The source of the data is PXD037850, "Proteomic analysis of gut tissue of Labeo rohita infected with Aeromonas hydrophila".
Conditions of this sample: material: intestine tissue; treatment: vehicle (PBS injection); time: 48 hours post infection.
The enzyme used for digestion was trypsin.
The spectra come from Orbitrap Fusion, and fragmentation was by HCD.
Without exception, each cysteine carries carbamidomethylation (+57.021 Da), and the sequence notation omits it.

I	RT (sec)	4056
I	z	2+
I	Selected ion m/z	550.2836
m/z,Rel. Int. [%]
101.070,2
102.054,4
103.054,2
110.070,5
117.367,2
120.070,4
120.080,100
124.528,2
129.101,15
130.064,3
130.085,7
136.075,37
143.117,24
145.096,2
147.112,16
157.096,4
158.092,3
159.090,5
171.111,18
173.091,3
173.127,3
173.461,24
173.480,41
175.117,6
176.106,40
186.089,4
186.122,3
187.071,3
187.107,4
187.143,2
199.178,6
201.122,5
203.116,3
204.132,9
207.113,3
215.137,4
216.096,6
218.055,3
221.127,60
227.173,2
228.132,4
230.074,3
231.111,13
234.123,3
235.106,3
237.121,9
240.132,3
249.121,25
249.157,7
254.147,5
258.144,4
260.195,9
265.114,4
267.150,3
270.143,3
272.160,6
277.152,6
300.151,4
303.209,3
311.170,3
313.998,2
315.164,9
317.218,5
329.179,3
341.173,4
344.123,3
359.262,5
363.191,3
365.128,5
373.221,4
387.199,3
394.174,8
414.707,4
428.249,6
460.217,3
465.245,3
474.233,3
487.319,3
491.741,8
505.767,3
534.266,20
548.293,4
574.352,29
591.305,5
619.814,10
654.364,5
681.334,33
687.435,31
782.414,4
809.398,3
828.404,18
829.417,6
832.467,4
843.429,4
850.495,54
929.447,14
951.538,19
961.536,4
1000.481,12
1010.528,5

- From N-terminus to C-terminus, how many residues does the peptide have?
  It has 10 residues.

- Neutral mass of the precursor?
  (m/z − 1.00728) × 2 = 1098.553 Da.

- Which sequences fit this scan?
    VATFFGCIGK [99%]

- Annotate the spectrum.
  y1 147.112 | y2 204.132 | y3 317.218 | y5 534.266 | y6 681.334 | y6²⁺ 341.173 | y7 828.404 | y7²⁺ 414.707 | y8 929.447 | y9 1000.481 | b2 171.111 | b3 272.160 | y1-H2O 129.101 | y1-NH3 130.085 | y2-H2O 186.122 | y2-NH3 187.107 | y4-NH3 460.217 | y9-H2O²⁺ 491.741 | b3-H2O 254.147 | b5-H2O 548.293 | a2 143.117 | int(FGC) 365.128 | Imm-F 120.080
Further peaks fit a co-eluting peptide: FTYLSQVLK (2+, m/z 549.81): b2 249.121 | y2 260.195 | y3 359.262 | y4 487.319 | y5 574.352 | y6 687.435 | y7 850.495 | y8 951.538